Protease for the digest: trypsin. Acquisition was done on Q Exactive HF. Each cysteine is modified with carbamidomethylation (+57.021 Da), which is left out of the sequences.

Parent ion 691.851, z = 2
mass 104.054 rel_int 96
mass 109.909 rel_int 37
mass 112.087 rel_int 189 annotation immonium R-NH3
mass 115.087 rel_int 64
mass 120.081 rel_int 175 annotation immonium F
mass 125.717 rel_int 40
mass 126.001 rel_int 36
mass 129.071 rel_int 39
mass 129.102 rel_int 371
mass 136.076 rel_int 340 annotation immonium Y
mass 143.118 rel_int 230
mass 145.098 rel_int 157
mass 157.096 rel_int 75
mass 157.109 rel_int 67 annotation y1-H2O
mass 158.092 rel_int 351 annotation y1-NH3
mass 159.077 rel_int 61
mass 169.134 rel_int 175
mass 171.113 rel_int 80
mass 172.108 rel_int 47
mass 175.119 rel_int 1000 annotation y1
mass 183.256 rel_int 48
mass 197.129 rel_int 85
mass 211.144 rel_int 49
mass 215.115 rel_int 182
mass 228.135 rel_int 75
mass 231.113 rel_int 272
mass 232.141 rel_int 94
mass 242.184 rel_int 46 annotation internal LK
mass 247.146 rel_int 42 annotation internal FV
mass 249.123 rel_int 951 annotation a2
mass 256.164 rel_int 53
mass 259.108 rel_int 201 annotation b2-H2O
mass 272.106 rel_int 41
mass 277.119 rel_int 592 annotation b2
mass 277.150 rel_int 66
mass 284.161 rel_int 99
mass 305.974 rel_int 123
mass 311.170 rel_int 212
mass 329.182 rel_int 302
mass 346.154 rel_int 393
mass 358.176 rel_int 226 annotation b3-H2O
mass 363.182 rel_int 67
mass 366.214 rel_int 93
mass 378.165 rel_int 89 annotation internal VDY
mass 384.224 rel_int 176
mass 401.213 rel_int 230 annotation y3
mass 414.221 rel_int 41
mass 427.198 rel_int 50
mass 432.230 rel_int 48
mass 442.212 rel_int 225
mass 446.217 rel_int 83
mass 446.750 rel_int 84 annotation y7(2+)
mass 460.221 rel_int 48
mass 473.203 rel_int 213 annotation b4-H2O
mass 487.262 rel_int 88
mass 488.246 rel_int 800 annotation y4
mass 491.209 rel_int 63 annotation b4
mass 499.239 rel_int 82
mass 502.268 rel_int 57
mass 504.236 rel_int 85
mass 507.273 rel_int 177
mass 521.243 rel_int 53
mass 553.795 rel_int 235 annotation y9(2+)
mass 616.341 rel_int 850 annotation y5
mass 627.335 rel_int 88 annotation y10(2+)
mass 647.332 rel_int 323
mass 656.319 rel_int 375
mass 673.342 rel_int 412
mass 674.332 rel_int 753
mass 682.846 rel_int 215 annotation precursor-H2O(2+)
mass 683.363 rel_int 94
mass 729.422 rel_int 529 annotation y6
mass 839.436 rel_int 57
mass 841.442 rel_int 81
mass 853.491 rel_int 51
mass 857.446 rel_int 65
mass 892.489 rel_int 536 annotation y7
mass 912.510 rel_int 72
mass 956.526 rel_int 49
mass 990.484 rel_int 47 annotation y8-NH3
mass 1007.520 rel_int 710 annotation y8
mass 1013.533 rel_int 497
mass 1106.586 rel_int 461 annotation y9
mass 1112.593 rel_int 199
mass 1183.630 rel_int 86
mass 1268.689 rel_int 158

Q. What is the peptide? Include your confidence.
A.
* EFVDYLKSPER	99%

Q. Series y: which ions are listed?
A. y1, y3, y4, y5, y6, y7, y8, y9 and y10.

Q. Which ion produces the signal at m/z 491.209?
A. The ion at m/z 491.209 is b4, corresponding to the first 4 residues (EFVD), charge 1+.

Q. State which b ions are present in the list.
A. b2 and b4.

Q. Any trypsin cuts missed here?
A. 1; cleavage was missed after K7.